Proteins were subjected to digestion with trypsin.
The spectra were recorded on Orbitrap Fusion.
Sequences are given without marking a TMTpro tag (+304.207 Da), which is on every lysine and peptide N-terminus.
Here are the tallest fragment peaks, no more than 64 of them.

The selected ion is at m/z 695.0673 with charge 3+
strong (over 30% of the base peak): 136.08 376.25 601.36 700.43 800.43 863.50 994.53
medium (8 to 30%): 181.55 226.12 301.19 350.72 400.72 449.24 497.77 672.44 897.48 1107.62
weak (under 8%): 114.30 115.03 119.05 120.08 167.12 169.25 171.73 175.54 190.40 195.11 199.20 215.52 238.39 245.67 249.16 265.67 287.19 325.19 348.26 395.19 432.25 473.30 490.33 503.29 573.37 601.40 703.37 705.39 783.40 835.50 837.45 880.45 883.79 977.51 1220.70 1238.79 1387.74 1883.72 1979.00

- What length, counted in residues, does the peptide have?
  Number of residues: 16.

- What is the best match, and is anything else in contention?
  APQVYILPPPAEQLSR [almost certain]

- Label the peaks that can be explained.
  imm Y (136.08); internal-PP-CO (167.12); internal-PP (195.11); internal-PQ (226.12); internal-PQV (325.19); a1 (348.26); b1 (376.25); internal-PPAE (395.19); y7++ (400.72); y8++ (449.24); b2 (473.30); y9++ (497.77); y4 (503.29); a3 (573.37); b3 (601.36); a4 (672.44); b4 (700.43); y6 (703.37); y7-NH3 (783.40); y7 (800.43); a5 (835.50); b5 (863.50); y8-NH3 (880.45); y8 (897.48); y9-NH3 (977.51); y9 (994.53); y10 (1107.62); y11 (1220.70)

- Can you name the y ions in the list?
  y4, y6, y7, y8, y9, y10 and y11.